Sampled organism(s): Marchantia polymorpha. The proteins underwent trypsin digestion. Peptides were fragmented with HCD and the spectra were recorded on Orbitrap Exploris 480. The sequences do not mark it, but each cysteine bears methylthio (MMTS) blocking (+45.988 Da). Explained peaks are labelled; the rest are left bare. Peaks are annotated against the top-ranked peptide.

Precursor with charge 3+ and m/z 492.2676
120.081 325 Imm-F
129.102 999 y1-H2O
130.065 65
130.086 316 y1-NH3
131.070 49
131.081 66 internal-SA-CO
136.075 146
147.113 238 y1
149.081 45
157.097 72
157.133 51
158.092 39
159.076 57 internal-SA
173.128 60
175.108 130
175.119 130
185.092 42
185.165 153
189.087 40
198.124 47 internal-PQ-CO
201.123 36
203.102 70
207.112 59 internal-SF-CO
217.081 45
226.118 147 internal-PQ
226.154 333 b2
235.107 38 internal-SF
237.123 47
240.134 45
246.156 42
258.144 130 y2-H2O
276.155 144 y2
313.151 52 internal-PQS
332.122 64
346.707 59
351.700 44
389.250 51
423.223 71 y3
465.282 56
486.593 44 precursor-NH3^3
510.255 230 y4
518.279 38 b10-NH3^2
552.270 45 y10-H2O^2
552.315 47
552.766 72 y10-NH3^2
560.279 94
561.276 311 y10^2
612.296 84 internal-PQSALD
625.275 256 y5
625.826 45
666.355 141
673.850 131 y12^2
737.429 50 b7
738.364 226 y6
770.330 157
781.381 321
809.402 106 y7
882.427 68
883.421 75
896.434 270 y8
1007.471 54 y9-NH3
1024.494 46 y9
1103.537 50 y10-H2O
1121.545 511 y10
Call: KPKPQSALDSFEK 0.99
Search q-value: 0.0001 | Residues whose order the peaks leave open: none